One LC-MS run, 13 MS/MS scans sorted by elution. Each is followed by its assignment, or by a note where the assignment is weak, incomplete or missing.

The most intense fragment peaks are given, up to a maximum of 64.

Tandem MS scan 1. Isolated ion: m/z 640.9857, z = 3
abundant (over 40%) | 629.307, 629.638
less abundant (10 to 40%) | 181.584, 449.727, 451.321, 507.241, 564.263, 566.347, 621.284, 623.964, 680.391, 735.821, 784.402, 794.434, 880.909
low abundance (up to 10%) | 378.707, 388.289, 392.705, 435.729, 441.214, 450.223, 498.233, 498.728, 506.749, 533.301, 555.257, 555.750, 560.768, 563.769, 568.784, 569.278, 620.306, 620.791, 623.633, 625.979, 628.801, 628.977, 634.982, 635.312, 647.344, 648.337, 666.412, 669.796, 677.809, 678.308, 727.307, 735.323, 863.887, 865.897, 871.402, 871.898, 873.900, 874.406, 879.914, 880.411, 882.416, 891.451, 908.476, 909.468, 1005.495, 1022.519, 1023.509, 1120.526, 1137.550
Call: [TMTpro]-NNNHN[Deamidated]NNNNDK[TMTpro]
Confidence in the match: toss-up
Next best: [TMTpro]-NNNHNN[Deamidated]NNNDK[TMTpro] (long shot); [TMTpro]-NNNHNNN[Deamidated]NNDK[TMTpro] (long shot)
Protein match: Uncharacterized protein (PF3D7_0108300, Q8I259)
Protein's organism: Plasmodium falciparum
Fragment matches (top candidate): y1 451.321, y2 566.347, y3 680.391, y4 794.434, y5 908.476, y6 1022.519, y7 1137.550, y7^2 569.278, b2 533.301, b3 647.344, b4 784.402, b4^2 392.705, b5^2 450.223, b6^2 507.241, b7^2 564.263, b8^2 621.284, b9^2 678.308, b10^2 735.821, y5-NH3 891.451, y6-NH3 1005.495, y7-NH3 1120.526, y7-NH3^2 560.768, y8-H2O^2 628.801, b5-H2O^2 441.214, b6-H2O^2 498.233, b6-NH3^2 498.728, b7-H2O^2 555.257, b7-NH3^2 555.750, b9-NH3^2 669.796, b10-NH3^2 727.307, p-H2O^3 634.982, p-NH3^3 635.312

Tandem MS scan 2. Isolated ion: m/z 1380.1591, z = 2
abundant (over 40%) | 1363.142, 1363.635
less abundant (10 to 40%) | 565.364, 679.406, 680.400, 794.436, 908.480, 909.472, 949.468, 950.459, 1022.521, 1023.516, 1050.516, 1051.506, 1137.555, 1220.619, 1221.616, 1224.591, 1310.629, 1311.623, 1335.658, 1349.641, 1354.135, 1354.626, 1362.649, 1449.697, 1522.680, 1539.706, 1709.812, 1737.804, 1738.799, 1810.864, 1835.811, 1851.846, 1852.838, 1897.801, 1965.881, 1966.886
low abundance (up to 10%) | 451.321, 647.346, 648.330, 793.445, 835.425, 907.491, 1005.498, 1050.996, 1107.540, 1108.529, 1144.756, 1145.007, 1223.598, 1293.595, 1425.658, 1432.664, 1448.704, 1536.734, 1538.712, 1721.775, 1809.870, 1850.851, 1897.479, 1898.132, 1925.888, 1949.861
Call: NEISEK[TMTpro]NM[Oxidation]ENNNNNDNNK[TMTpro]
Confidence in the match: very likely
Next best: none
Precursor mass error: -1.3 ppm
Intensity explained: 26%
Protein match: 26S protease regulatory subunit 8, putative (PF3D7_1248900, Q8I4U5)
Protein's organism: Plasmodium falciparum
Fragment matches: y1 451.321, y2 565.364, y3 679.406, y4 794.436, y5 908.480, y6 1022.521, b12 1737.804, b13 1851.846, b14 1965.881, y6-NH3 1005.498, a12 1709.812, y6 iso1 1023.516, b12 iso1 1738.799, b13 iso1 1852.838

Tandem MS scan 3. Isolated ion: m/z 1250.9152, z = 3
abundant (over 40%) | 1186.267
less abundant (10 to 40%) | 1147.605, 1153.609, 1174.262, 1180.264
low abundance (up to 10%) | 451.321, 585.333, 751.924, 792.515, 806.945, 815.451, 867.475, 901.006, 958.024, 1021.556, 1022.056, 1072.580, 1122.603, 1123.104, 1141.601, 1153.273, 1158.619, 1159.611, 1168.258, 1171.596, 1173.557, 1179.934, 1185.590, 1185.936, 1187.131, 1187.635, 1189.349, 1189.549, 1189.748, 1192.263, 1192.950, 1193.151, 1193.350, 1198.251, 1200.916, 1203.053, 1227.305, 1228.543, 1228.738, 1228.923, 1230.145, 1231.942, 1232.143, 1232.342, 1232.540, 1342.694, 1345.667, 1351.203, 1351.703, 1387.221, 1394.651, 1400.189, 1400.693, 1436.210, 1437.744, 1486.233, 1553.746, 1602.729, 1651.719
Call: no confident match

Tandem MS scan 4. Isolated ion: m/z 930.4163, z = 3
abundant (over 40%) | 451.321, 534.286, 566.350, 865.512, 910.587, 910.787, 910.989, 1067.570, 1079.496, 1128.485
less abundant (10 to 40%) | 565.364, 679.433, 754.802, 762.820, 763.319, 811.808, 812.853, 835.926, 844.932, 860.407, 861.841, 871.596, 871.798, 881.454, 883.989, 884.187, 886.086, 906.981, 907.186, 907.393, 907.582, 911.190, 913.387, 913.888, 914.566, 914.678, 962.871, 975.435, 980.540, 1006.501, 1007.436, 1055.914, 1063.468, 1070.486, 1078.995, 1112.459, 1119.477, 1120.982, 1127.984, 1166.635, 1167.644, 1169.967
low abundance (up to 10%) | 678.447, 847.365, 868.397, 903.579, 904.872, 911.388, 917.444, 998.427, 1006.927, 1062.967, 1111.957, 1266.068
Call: [TMTpro]-NDPNDDS[Phospho]HNNDVSDWIDK[TMTpro] with an M+1 precursor
Confidence in the match: near certain
Next best: none
Intensity explained: 49%
Protein match: RNA-binding protein, putative (PF3D7_0723900, Q8IBL4)
Protein's organism: Plasmodium falciparum
Fragment matches: y1 451.321, y2 566.350, y3 679.433, y4 865.512, y5 980.540, y6 1067.570, y7 1166.635, y16^2 1127.984, b2 534.286, b5 860.407, b6 975.435, b11^2 811.808, b16^2 1111.957, y16-H3PO4^2 1078.995, y16-NH3^2 1119.477, b11-H3PO4^2 762.820, b14-H3PO4^2 913.387, b16-H3PO4^2 1062.967, b11-H3PO4^2 iso1 763.319, b14-H3PO4^2 iso1 913.888, b16-H3PO4^2 iso1 1063.468, y16-H3PO4^2 iso1 1079.496, b16^2 iso1 1112.459, y16^2 iso1 1128.485, y7 iso1 1167.644

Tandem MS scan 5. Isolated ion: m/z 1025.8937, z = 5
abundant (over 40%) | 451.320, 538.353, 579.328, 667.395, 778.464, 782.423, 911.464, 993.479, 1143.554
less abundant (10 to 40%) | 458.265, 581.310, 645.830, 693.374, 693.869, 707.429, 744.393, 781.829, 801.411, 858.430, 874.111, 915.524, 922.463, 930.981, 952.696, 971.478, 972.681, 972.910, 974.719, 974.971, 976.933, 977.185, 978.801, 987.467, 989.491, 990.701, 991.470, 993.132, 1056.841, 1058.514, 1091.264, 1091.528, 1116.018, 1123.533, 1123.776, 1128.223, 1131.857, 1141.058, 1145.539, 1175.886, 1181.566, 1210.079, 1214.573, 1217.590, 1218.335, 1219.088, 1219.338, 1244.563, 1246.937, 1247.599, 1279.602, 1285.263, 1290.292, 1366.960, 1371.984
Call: [TMTpro]-ITSTAHLENNT[Phospho]NNQGN[Deamidated]GK[TMTpro]DEYASDTLLQDEHLEDESK[TMTpro] with an M+1 precursor
Confidence in the match: long shot
Next best: [TMTpro]-ITSTAHLENNTNNQGNGK[TMTpro]DEY[Phospho]ASDTLLQDEHLEDESK[TMTpro] with an M+2 precursor (long shot); [TMTpro]-ITSTAHLENNTNNQGNGK[TMTpro]DEYAS[Phospho]DTLLQDEHLEDESK[TMTpro] with an M+2 precursor (long shot); [TMTpro]-ITSTAHLENNT[Phospho]N[Deamidated]NQGNGK[TMTpro]DEYASDTLLQDEHLEDESK[TMTpro] with an M+1 precursor (long shot)
Fragment matches (top candidate): y1 451.320, y2 538.353, y3 667.395, y4 782.423, y5 911.464, y7^2 581.310, y8^2 645.830, y13^2 930.981, y28^3 1285.263, b4 707.429, b5 778.464, b6 915.524, b6^2 458.265, b8^2 579.328, b10^2 693.374, y13-NH3^2 922.463, y16-H2O^2 1058.514

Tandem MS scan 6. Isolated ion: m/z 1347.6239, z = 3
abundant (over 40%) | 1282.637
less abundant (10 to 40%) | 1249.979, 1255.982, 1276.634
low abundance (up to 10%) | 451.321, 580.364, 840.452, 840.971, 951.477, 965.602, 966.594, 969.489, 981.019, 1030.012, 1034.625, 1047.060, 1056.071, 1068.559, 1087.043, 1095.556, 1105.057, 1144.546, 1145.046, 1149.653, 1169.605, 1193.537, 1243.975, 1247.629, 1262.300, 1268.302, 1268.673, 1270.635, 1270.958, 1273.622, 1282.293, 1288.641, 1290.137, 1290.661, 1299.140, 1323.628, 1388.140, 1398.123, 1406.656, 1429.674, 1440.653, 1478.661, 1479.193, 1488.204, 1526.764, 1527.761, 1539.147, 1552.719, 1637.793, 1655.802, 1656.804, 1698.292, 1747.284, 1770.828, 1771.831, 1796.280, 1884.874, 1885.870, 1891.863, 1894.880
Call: [TMTpro]-NK[TMTpro]NS[Phospho]DK[TMTpro]S[Phospho]ET[Phospho]NDEEEVTVEMEEK[TMTpro]
Confidence in the match: very likely
Next best: none
Precursor mass error: +2.3 ppm
Intensity explained: 22%
Protein match: Uncharacterized protein (PF3D7_0822900, Q8IB63)
Protein's organism: Plasmodium falciparum
Fragment matches: y1 451.321, y2 580.364, y4 840.452, y5 969.489, y6 1068.559, y7 1169.605, y8 1268.673, y10 1526.764, y11 1655.802, y12 1770.828, y13 1884.874, b3 965.602, b5 1247.629, b11^2 1193.537, y5-H2O 951.477, y11-H2O 1637.793, b4-H3PO4 1034.625, b5-H3PO4 1149.653, b9-H3PO4^2 1030.012, b11-H3PO4^2 1144.546, b11-H3PO4^2 iso1 1145.046, y10 iso1 1527.761, y11 iso1 1656.804, y12 iso1 1771.831, y13 iso1 1885.870

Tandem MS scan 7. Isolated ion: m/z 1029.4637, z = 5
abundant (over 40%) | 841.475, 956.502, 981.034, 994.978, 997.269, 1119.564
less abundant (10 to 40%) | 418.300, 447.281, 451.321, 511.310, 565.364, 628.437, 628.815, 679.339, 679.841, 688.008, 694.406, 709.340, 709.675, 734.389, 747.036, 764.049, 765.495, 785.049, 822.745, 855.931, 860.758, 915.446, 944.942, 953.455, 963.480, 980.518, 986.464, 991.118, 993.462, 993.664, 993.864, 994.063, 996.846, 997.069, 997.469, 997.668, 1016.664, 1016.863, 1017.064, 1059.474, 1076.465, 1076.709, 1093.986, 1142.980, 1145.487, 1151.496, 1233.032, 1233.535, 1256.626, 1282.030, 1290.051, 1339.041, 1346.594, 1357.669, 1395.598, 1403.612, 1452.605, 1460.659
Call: [TMTpro]-IPLHQQM[Oxidation]NNANEYDHININYDS[Phospho]NDEC[Carbamidomethyl]LETHYDFENK[TMTpro] with an M+1 precursor
Confidence in the match: very likely
Next best: none
Intensity explained: 60%
Protein match: SNARE associated Golgi protein, putative (PF3D7_1365700, Q8ID52)
Protein's organism: Plasmodium falciparum
Fragment matches: y1 451.321, y2 565.364, y3 694.406, y4 841.475, y5 956.502, y6 1119.564, y7 1256.626, y7^2 628.815, y8 1357.669, y8^2 679.339, y12^2 944.942, y14^2 1059.474, y15^2 1142.980, y17^2 1282.030, y18^2 1339.041, y20^2 1452.605, b1 418.300, b3 628.437, b4 765.495, b5^2 447.281, b6^2 511.310, b10^2 734.389, b12^2 855.931, b14^2 994.978, b15^3 709.340, b16^3 747.036, b17^3 785.049, b18^3 822.745, b19^3 860.758, b21^3 953.455, y15-H3PO4^2 1093.986, y16-H3PO4^2 1151.496, y17-H3PO4^2 1233.032, y18-H3PO4^2 1290.051, y19-H3PO4^2 1346.594, y20-H3PO4^2 1403.612, b14-NH3^2 986.464, y8^2 iso1 679.841, b15^3 iso1 709.675, y17-H3PO4^2 iso1 1233.535

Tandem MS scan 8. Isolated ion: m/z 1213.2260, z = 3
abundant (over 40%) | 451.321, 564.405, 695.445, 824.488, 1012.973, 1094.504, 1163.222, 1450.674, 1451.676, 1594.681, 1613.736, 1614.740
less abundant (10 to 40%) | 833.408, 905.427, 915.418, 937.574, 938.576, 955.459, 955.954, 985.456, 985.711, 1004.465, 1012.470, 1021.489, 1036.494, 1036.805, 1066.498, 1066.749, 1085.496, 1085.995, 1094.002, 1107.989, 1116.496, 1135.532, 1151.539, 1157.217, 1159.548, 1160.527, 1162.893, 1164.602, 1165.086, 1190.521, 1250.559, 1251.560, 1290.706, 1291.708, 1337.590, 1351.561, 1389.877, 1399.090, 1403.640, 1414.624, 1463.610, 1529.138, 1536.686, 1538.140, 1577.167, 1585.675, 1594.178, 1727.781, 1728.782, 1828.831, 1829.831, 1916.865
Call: [TMTpro]-GNQNDSTNDSIYNTSSNNSS[Phospho]NTLEMLK[TMTpro] with an M+1 precursor
Confidence in the match: long shot
Next best: [TMTpro]-GNQNDSTNDSIYNTSSNNS[Phospho]SNTLEMLK[TMTpro] with an M+1 precursor (long shot); [TMTpro]-GNQNDSTNDSIYNTSS[Phospho]NNSSNTLEMLK[TMTpro] with an M+1 precursor (long shot); [TMTpro]-GNQNDSTNDSIYNTSSNNSSNT[Phospho]LEMLK[TMTpro] with an M+1 precursor (long shot)
Protein match: Importin subunit alpha (PF3D7_0812400, Q8IAW0)
Protein's organism: Plasmodium falciparum
Fragment matches (top candidate): y1 451.321, y2 564.405, y3 695.445, y4 824.488, y5 937.574, y15^2 1012.470, y16^2 1094.002, b5 833.408, b7 1021.489, b8 1135.532, b9 1250.559, b10 1337.590, b11 1450.674, b12 1613.736, b13 1727.781, b14 1828.831, y16-NH3^2 1085.496, b7-NH3 1004.465, y5 iso1 938.576, y15^2 iso1 1012.973, y16-NH3^2 iso1 1085.995, y16^2 iso1 1094.504, b9 iso1 1251.560, b11 iso1 1451.676, b12 iso1 1614.740, b13 iso1 1728.782, b14 iso1 1829.831

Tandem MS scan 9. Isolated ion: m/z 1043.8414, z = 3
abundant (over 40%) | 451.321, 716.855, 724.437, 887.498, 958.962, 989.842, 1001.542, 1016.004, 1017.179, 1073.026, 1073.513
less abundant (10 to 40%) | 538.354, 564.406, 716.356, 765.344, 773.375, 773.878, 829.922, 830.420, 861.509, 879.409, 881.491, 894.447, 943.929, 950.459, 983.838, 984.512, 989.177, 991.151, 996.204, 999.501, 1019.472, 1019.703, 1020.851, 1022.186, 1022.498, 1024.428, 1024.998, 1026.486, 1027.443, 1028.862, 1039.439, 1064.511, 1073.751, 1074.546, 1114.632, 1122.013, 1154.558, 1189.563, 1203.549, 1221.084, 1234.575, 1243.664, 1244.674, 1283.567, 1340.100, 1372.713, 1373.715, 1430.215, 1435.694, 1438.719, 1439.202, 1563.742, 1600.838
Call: [TMTpro]-ERQS[Phospho]GETLEDNIEEINYC[Carbamidomethyl]IK[TMTpro] with an M+1 precursor
Confidence in the match: toss-up
Next best: [TMTpro]-ERQSGET[Phospho]LEDNIEEINYC[Carbamidomethyl]IK[TMTpro] with an M+1 precursor (toss-up); [TMTpro]-ERQSGET[Phospho]LEDN[Deamidated]IEEINYC[Carbamidomethyl]IK[TMTpro] (long shot)
Protein match: Uncharacterized protein (PF3D7_1016000, Q8IJN6)
Protein's organism: Plasmodium falciparum
Fragment matches (top candidate): y1 451.321, y2 564.406, y3 724.437, y4 887.498, y5 1001.542, y6 1114.632, y7 1243.664, y8 1372.713, b10^2 765.344, y5-NH3 984.512, y18-H3PO4^2 1221.084, b7-H3PO4 1074.546, b10-H3PO4^2 716.356, b11-H3PO4^2 773.375, b12-H3PO4^2 829.922, b13-H3PO4^2 894.447, b14-H3PO4^2 958.962, b10-H3PO4^2 iso1 716.855, b11-H3PO4^2 iso1 773.878, b12-H3PO4^2 iso1 830.420, y7 iso1 1244.674, y8 iso1 1373.715

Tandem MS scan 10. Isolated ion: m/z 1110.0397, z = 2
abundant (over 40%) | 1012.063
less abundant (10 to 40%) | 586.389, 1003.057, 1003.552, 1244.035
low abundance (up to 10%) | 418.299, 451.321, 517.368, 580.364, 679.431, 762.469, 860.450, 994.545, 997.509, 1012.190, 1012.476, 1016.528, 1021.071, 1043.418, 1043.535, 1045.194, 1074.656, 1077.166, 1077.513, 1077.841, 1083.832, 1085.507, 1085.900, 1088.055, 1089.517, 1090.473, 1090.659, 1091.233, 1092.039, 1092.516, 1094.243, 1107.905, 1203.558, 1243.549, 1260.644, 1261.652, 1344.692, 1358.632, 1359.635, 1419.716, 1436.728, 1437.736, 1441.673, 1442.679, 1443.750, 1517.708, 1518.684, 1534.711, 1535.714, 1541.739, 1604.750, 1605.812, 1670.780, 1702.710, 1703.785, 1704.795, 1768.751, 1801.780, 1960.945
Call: [TMTpro]-IVS[Phospho]PSFNNDT[Phospho]VEK[TMTpro] with an M+1 precursor
Confidence in the match: near certain
Next best: none
Intensity explained: 26%
Protein match: Histone-lysine N-methyltransferase, H3 lysine-4 specific (PF3D7_1221000, Q8I5K3)
Protein's organism: Plasmodium falciparum
Fragment matches: y1 451.321, y2 580.364, y3 679.431, y4 860.450, y6 1089.517, y7 1203.558, y10 1534.711, b1 418.299, b2 517.368, b9 1358.632, y4-H3PO4 762.469, y10-H3PO4 1436.728, b3-H3PO4 586.389, b6-H2O 997.509, b9-H3PO4 1260.644, b10-H3PO4 1441.673, b9-H3PO4 iso1 1261.652, b9 iso1 1359.635, y10-H3PO4 iso1 1437.736, b10-H3PO4 iso1 1442.679, y10 iso1 1535.714

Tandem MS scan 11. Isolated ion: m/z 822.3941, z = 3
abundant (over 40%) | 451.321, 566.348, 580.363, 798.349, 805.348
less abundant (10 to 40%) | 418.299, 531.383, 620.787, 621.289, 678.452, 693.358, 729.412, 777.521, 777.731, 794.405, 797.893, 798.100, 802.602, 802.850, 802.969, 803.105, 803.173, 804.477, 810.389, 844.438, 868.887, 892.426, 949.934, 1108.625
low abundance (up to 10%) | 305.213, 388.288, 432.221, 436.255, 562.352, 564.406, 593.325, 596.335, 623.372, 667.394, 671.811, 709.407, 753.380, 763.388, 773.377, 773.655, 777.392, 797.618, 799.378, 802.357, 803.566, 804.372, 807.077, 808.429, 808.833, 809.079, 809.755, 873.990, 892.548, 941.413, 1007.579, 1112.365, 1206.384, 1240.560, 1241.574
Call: [TMTpro]-IIFVDDTT[Phospho]SDEDYDK[TMTpro] with an M+1 precursor
Confidence in the match: toss-up
Next best: [TMTpro]-IIFVDDTTS[Phospho]DEDYDK[TMTpro] with an M+1 precursor (toss-up); [TMTpro]-IIFVDDT[Phospho]TSDEDYDK[TMTpro] with an M+1 precursor (long shot)
Protein match: CTP synthase (PF3D7_1410200, Q8ILZ3)
Protein's organism: Plasmodium falciparum
Fragment matches (top candidate): y1 451.321, y2 566.348, y3 729.412, y4 844.438, b1 418.299, b2 531.383, b3 678.452, b4 777.521, b5 892.548, b6 1007.579, b7 1108.625, intact tag 305.213

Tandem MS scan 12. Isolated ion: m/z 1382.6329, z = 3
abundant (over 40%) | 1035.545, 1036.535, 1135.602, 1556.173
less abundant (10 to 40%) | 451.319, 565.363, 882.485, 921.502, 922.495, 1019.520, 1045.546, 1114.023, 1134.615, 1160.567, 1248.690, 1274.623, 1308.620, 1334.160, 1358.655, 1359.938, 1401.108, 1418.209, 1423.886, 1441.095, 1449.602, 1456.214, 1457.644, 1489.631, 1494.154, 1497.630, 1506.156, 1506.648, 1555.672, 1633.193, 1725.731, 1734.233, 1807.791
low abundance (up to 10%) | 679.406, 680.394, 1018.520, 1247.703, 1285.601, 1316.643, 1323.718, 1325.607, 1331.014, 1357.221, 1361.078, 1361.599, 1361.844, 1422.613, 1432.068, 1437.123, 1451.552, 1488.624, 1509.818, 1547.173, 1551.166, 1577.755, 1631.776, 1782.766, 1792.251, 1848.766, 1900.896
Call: [TMTpro]-SIDYVYDNTSN[Deamidated]DNNY[Phospho]FTDEELLVNNQNNK[TMTpro] with an M+1 precursor
Confidence in the match: long shot
Next best: [TMTpro]-SIDYVYDNTSNDNN[Deamidated]Y[Phospho]FTDEELLVNNQNNK[TMTpro] with an M+1 precursor (long shot); [TMTpro]-SIDYVYDNTSNDN[Deamidated]NY[Phospho]FTDEELLVNNQNNK[TMTpro] with an M+1 precursor (long shot); [TMTpro]-SIDYVYDNTS[Phospho]NDNNYFTDEELLVNNQNNK[TMTpro] with an M+2 precursor (long shot)
Fragment matches (top candidate): y1 451.319, y2 565.363, y3 679.406, y5 921.502, y6 1035.545, y7 1134.615, y8 1247.703, b5 882.485, b6 1045.546, b7 1160.567, b8 1274.623, y6-NH3 1018.520, b9-NH3 1358.655, y6-NH3 iso1 1019.520

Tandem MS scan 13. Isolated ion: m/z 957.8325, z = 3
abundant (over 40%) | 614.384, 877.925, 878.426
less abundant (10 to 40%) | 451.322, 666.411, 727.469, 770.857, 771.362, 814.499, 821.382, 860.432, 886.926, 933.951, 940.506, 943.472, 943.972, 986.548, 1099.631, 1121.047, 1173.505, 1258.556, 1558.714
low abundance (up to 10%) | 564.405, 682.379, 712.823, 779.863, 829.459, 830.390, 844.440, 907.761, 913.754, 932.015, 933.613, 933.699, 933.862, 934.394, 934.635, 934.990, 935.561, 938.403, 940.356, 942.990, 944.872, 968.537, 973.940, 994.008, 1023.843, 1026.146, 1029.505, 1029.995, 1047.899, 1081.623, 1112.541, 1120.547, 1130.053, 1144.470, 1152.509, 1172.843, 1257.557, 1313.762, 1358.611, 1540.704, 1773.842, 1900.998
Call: [TMTpro]-S[Phospho]EEDLGEITTVTLLN[Deamidated]GSIYK[TMTpro]
Confidence in the match: very likely
Next best: none
Precursor mass error: +2.0 ppm
Intensity explained: 35%
Protein match: MORN repeat protein, putative (PF3D7_1461400, Q8IKL8)
Protein's organism: Plasmodium falciparum
Fragment matches: y1 451.322, y2 614.384, y3 727.469, y4 814.499, y6 986.548, y7 1099.631, y9 1313.762, b7 1144.470, b8 1257.557, b9 1358.611, b11 1558.714, y6-H2O 968.537, y7-H2O 1081.623, b5-H3PO4 860.432, b11-H2O 1540.704, b8 iso1 1258.556

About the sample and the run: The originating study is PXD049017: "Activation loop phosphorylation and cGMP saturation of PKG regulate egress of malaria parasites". The sample was taken from Plasmodium falciparum 3D7. Conditions of this sample: strain: 3D7; material: schizonts; treatment: compound 2 for 2 h then washout for 15 min; extract: phosphopeptides (SMOAC TiO2 and Fe-NTA), high pH reversed-phase fraction; tmt mix: PKG-GFP control, pkg T695A and pkg T695E lines (rapamycin treated), 3 biological x 2 technical replicates; fraction: 4. Enzyme: trypsin. Spectra from Orbitrap Eclipse, fragmentation method CID.